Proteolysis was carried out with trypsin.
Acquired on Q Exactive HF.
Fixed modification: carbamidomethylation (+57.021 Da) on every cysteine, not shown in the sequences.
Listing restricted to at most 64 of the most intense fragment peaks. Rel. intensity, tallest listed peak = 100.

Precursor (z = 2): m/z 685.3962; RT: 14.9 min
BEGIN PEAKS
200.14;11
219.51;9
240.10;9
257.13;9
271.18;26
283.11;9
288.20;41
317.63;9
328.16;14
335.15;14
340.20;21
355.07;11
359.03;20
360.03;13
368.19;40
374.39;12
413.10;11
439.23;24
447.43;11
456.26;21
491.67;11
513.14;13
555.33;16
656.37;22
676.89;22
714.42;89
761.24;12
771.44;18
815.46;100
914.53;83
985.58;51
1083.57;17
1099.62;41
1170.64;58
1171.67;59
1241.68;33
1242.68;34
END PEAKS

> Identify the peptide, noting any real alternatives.
KAANAVTPTVELR
Probability correct: 0.99

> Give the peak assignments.
288.20 -> y2 | 714.42 -> y6 | 815.46 -> y7 | 914.53 -> y8 | 985.58 -> y9 | 1099.62 -> y10 | 1170.64 -> y11 | 1241.68 -> y12 | 200.14 -> b2 | 271.18 -> b3 | 456.26 -> b5 | 555.33 -> b6 | 656.37 -> b7 | 368.19 -> b4-NH3 | 439.23 -> b5-NH3 | 676.89 -> prec-NH3++ | 257.13 -> int(AAN) | 328.16 -> int(AANA) | 1242.68 -> y12 13C

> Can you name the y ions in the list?
y2, y6, y7, y8, y9, y10, y11 and y12.

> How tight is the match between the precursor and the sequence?
The error is +3.9 ppm, given a calculated m/z of 685.3935.

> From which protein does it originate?
Fatty acid-binding protein, muscle (FABP1, A0A3G1T1H0), residues 31 to 43.

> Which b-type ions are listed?
b2, b3, b5, b6 and b7.